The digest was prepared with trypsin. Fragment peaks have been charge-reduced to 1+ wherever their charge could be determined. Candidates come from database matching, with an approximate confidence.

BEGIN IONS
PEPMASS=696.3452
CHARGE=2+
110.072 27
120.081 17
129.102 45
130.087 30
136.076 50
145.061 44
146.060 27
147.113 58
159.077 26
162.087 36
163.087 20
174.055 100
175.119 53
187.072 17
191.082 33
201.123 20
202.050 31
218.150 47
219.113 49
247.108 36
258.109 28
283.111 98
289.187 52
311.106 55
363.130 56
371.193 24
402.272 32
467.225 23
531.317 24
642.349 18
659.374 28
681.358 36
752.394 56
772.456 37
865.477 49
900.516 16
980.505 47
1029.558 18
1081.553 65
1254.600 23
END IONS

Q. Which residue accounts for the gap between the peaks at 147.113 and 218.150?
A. For a gap of 71.037, the match is alanine (A), with residue mass 71.037.

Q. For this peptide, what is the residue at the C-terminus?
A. That is lysine (K).

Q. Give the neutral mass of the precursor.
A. Taking the proton mass 1.00728 off the m/z and then multiplying by 2 gives 1390.676 Da.

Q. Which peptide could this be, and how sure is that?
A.
1) SGW[Dioxidation]EQLQELAAK [90%]

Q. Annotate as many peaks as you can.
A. y1 = 147.113 | b3 = 363.130 | y3 = 289.187 | y2 = 218.150 | y1-H2O = 129.102 | b2 = 145.061 | y7 = 772.456 | y4 = 402.272 | y1-NH3 = 130.087 | y6 = 659.374 | int EQL = 371.193 | y5 = 531.317 | y2-NH3 = 201.123 | y9 = 1029.558 | y6-NH3 = 642.349 | y8 = 900.516

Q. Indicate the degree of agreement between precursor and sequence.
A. +2.1 ppm, based on a calculated m/z of 696.3437.

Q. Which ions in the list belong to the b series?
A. b2 and b3.

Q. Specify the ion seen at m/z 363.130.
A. What appears at m/z 363.130 is b3, namely the first 3 residues (SGW), charge 1+.

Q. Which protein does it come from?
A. Spectrin beta chain, non-erythrocytic 1 (LOC118278469, A0A9R0E5Y1, Spodoptera frugiperda), residues 2577 to 2588 (shared; other genes: 2).